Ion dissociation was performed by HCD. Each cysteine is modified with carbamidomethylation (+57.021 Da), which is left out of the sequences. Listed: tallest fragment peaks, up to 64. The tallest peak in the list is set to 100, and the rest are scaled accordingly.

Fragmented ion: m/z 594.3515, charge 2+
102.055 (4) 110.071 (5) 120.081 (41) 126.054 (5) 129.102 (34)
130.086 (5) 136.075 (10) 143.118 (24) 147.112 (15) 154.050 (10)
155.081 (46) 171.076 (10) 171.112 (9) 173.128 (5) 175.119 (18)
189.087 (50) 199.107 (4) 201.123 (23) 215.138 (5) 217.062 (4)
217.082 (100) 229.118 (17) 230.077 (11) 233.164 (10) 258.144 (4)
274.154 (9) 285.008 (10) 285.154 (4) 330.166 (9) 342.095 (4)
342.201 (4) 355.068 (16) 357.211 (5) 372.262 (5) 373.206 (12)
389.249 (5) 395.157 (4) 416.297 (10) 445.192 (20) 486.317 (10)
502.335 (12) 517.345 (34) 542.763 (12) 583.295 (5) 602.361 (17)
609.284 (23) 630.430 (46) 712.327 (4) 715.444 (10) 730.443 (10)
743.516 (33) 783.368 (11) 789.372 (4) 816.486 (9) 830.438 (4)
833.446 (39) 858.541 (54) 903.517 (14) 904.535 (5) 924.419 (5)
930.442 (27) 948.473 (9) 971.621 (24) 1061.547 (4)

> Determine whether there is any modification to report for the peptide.
Nope.

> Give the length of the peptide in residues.
The peptide has 10 residues.

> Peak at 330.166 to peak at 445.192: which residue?
The gap is 115.026, which matches aspartate (D), residue mass 115.027.

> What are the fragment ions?
b2 217.082
y7 858.541
a2 189.087
y5 630.430
y1-H2O 129.102
y4 517.345
y6 743.516
y8 971.621
internal-ID-CO 201.123
b4 445.192
internal-ID 229.118
y1 147.112
y3 416.297
y8++ 486.317
b3 330.166
y6++ 372.262
internal-LT 215.138
y1-NH3 130.086
Imm-E 102.055
internal-IDL 342.201

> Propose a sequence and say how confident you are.
SEIDLLTIRK
Probability correct: 99%

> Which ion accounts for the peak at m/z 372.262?
The m/z 372.262 peak is y6++, meaning the last 6 residues (LLTIRK), charge 2+.

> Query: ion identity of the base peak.
The signal at m/z 217.082 corresponds to b2, namely the first 2 residues (SE), charge 1+.